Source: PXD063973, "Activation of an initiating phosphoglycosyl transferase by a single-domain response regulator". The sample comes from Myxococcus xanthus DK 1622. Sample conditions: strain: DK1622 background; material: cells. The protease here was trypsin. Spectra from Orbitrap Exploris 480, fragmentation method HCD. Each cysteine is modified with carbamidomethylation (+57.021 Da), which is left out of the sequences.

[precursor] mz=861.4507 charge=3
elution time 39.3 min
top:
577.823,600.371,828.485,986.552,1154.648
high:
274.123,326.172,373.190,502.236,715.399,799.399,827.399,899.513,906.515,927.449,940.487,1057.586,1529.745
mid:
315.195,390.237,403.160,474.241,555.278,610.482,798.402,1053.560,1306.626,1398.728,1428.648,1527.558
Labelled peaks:
  390.237 y4
  600.371 y6 +PI
  715.399 y7 +D
  828.485 y8 +L
  899.513 y9 +A
  986.552 y10 +S
  1057.586 y11 +A
  1154.648 y12 +P
  577.823 y12²⁺
  1398.728 y14 +DE
  1529.745 y15 +M
  274.123 b3 +AMA
  373.190 b4 +V
  502.236 b5 +E
  827.399 b8 +PEV
  940.487 b9 +L
  1053.560 b10 +L
  1428.648 b13 +MDE
  474.241 a5
  799.399 a8
  326.172 VEP internal
  555.278 PASALD internal
Top hit: AMAVEPEVLLMDEPASALDPIATAK
ID confidence: 0.90
Close rivals: none close
Modified residues: none | Elemental formula: C113H188N26O38S2 | Calculated monoisotopic mass: 2581.3019 Da | Matched intensity: 85% | Backbone bonds with an ion: 15 of 24 | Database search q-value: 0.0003 | Source protein: Phosphate import ATP-binding protein PstB (pstB, Q1D320) | Location: 157-181 | Precursor neutral mass: 2581.330 Da